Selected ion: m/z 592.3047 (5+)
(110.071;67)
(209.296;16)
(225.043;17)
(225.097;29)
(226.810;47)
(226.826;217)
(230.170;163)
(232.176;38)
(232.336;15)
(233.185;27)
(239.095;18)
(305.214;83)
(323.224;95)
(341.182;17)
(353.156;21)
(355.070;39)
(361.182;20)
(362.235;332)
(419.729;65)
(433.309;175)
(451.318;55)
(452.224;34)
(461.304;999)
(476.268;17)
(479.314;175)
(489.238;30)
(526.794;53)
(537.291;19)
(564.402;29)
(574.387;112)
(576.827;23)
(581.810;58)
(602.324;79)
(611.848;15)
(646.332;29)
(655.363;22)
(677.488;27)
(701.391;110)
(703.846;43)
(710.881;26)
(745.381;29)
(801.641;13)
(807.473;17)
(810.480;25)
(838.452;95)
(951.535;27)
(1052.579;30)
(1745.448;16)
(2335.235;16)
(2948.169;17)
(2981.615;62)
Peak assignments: 361.182 y3 +GER; 489.238 y4 +Q; 602.324 y5 +L; 701.391 y6 +V; 838.452 y7 +H; 419.729 y7²⁺; 951.535 y8 +I; 476.268 y8²⁺; 1052.579 y9 +T; 526.794 y9²⁺; 611.848 y11²⁺ +AV; 655.363 y12²⁺ +S; 581.810 b8²⁺; 646.332 b9²⁺ +E; 703.846 b10²⁺ +D; 710.881 y13-NH3²⁺; 537.291 b7-H2O²⁺; 110.071 imm(H); 305.214 whole tag
Proposed peptides:
1. [TMTpro]-HSQVFSTAEDNQSAVTIHVLQGER - high
Molecular formula: C120[13C]7H202N36[15N]2O43
Monoisotopic mass: 2956.4964 Da
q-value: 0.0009
Observed mass: 2956.487 Da
Stretches of unproven order: H1-A8, N11-Q12, A14-V15, G22-R24

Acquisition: The digestion used trypsin. Instrument: Orbitrap Fusion Lumos.